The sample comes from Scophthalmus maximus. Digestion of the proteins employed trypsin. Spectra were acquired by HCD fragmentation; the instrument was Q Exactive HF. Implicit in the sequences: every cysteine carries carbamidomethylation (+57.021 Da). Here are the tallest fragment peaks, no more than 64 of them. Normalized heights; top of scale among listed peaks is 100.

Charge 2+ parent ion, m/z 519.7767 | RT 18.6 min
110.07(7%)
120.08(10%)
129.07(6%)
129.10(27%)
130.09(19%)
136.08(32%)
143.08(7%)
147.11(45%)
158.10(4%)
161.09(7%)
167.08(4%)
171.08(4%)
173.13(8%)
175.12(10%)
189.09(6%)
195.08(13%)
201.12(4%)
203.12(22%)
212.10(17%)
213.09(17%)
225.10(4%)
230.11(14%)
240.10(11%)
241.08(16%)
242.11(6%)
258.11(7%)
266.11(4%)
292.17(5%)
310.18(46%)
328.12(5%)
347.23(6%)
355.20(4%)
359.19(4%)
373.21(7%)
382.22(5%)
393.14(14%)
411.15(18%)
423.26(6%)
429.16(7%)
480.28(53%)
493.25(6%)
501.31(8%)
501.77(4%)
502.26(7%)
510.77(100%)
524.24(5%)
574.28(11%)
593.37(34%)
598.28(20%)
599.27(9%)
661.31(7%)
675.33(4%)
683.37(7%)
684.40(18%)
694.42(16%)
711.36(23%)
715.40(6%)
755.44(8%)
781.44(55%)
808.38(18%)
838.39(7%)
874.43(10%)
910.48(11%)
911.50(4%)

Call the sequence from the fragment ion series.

The precursor's neutral mass is 1037.539 Da, given m/z 519.7767 and charge 2+.

The y ions, taken from the C-terminus, build up from water plus a proton (19.018):
y1 147.11: +128.09 = K
y2 310.18: +163.07 = Y
y3 423.26: +113.08 = L/I
y4 480.28: +57.02 = G
y5 593.37: +113.09 = L/I
y6 694.42: +101.05 = T
y7 781.44: +87.02 = S
MH+ - last y ion: 257.11 = a gap (could be A + W, or E + Q, in either order)

Combined: <gap 257.11>STLGLYK. These steps give only the mass of each gap. Each L may be isoleucine.

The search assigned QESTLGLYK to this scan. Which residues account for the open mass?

QE accounts for the 257.11 gap (calc. 257.101).
Peptide mass: 1037.539 Da (calculated).

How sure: 0.99
Labelled peaks: y(1)-H2O = 129.10 | y(1)-NH3 = 130.09 | imm(Y) = 136.08 | y(1) = 147.11 | int. ST-CO = 161.09 | int. ST-H2O = 171.08 | int. ST = 189.09 | a(2) = 230.11 | b(2)-H2O = 240.10 | b(2)-NH3 = 241.08 | b(2) = 258.11 | y(2)-H2O = 292.17 | y(2) = 310.18 | b(3)-NH3 = 328.12 | int. STLG = 359.19 | y(7)-H2O^2+ = 382.22 | y(3) = 423.26 | b(4)-NH3 = 429.16 | y(4) = 480.28 | precursor-H2O^2+ = 510.77 | y(5) = 593.37 | b(6)-H2O = 598.28 | b(6)-NH3 = 599.27 | y(6) = 694.42 | b(7)-H2O = 711.36 | y(7) = 781.44 | b(8)-H2O = 874.43